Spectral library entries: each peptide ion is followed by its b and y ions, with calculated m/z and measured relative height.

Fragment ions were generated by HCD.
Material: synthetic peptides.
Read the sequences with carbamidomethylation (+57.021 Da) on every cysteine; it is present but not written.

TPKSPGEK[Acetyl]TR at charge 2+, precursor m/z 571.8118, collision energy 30
199.108 [12] b2
327.203 [23] b3
365.198 [11] y6^2
408.714 [3] y7^2
414.235 [28] b4
446.272 [4] y3
472.762 [68] y8^2
521.288 [34] y9^2
632.336 [5] y5
729.389 [100] y6
816.421 [70] y7
944.516 [22] y8

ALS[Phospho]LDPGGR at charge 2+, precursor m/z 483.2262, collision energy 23
185.128 [26] b2
193.611 [1] y4^2
289.162 [3] y3
352.127 [13] b3
386.215 [100] y4
391.166 [1] y7^2
447.708 [11] y8^2
501.242 [39] y5
580.238 [21] b5
614.326 [15] y6
781.324 [60] y7

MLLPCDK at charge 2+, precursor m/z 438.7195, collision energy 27
245.132 [55] b2
260.115 [2] y4^2
262.140 [4] y2
316.657 [5] y5^2
358.216 [5] b3
422.170 [9] y3
519.223 [100] y4
615.299 [2] b5
632.307 [68] y5
745.391 [22] y6

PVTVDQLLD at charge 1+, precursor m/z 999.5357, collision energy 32
197.128 [44] b2
298.176 [100] b3
360.213 [5] y3
397.245 [33] b4
488.271 [5] y4
512.271 [82] b5
640.330 [68] b6
753.414 [55] b7
866.498 [11] b8

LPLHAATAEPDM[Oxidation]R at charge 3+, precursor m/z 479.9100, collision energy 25
175.119 [1] y1
211.144 [1] b2
266.666 [1] b5^2
267.621 [57] y4^2
302.184 [2] b6^2
322.154 [17] y2
352.708 [4] b7^2
388.227 [6] b8^2
437.181 [6] y3
452.748 [12] b9^2
461.287 [3] b4
532.324 [3] b5
534.234 [100] y4
557.751 [4] y10^2
603.361 [8] b6
614.293 [3] y11^2
662.819 [18] y12^2
663.277 [13] y5
704.409 [10] b7
734.314 [6] y6
775.446 [21] b8
835.361 [3] y7
904.489 [15] b9
977.436 [1] y9

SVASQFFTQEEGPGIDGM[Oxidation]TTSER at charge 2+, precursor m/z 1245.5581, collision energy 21
175.119 [8] y1
187.108 [3] b2
258.145 [3] b3
304.162 [3] y2
391.194 [11] y3
473.235 [4] b5
492.241 [4] y4
593.289 [8] y5
620.304 [8] b6
767.372 [8] b7
797.346 [22] y7
868.420 [6] b8
912.373 [30] y8
996.479 [9] b9
1009.444 [4] y18^2
1025.457 [3] y9
1073.473 [4] y19^2
1116.989 [9] y20^2
1125.521 [14] b10
1152.508 [13] y21^2
1179.531 [31] y11
1236.552 [100] y12
1254.564 [28] b11
1311.585 [16] b12
1365.595 [17] y13
1494.638 [15] y14
1578.743 [10] b15
1622.696 [9] y15
1693.770 [4] b16
1723.744 [14] y16
1870.812 [7] y17

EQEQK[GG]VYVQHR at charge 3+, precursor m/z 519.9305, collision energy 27
175.119 [14] y1
258.108 [18] b2
270.156 [12] y4^2
312.178 [20] y2
351.688 [28] y5^2
401.222 [10] y6^2
440.236 [55] y3
522.291 [27] y7^2
539.305 [70] y4
586.320 [12] y8^2
650.841 [43] y9^2
702.368 [100] y5
801.437 [17] y6

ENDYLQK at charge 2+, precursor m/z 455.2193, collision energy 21
147.113 [81] y1
244.093 [8] b2
275.171 [70] y2
333.676 [3] y5^2
359.120 [4] b3
388.255 [100] y3
390.698 [5] y6^2
551.319 [37] y4
635.267 [3] b5
666.346 [59] y5
780.389 [9] y6

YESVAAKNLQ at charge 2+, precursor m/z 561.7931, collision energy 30
147.076 [48] y1
260.160 [6] y2
293.113 [100] b2
374.203 [5] y3
380.145 [35] b3
479.214 [3] b4
502.298 [23] y4
573.336 [42] y5
621.288 [1] b6
644.373 [83] y6
743.441 [18] y7
749.383 [1] b7
830.473 [83] y8
863.426 [6] b8
959.516 [9] y9
976.510 [9] b9